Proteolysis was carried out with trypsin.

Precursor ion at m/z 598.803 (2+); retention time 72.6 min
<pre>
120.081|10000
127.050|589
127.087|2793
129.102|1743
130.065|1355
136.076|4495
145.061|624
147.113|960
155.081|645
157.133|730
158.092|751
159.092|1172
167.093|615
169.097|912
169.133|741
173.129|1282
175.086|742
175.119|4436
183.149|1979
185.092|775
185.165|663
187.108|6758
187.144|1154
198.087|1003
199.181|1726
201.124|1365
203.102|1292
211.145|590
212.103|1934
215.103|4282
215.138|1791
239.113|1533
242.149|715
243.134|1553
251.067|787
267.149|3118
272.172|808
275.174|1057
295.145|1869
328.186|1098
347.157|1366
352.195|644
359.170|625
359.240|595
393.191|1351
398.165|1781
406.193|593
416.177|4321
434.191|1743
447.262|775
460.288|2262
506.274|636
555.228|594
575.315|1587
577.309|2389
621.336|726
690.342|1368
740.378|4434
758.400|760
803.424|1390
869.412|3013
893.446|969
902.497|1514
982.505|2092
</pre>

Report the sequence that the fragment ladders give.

Precursor (2+) at m/z 598.803: neutral mass 1195.591 Da.

Starting from water plus a proton (19.018), the y series reads from the C-terminus:
y1 175.119: +156.101 = R
y3 393.191: +218.072 = a gap that fits A + M(+15.99), or M + S (order open)
y4 506.274: +113.083 = L/I
y5 577.309: +71.035 = A
y6 740.378: +163.069 = Y
y7 869.412: +129.034 = E
y8 982.505: +113.093 = L/I
From the last y ion to the whole peptide (MH+): 214.09 = a gap that fits D + V (order open)

The b ions, taken from the N-terminus, build up from a proton (1.007):
b2 215.103: +214.096 = a gap that fits D + V (order open)
b3 328.186: +113.083 = L/I

These singly charged ions give only part of the sequence: [214.096]LEYAL[218.072]R. L stands for leucine or isoleucine, which have the same mass.

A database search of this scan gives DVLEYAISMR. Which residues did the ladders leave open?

214.096 = DV (calculated 214.095)
218.072 = SM (calculated 218.073)
The whole peptide comes to 1195.591 Da, against 1195.591 measured.

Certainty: confident, 99%
Interpreted peaks: y1 175.119; y3 393.191; y4 506.274; y5 577.309; y6 740.378; y7 869.412; y8 982.505; b2 215.103; b3 328.186; y1-NH3 158.092; a2 187.108; int(LEY) 406.193; Imm-Y 136.076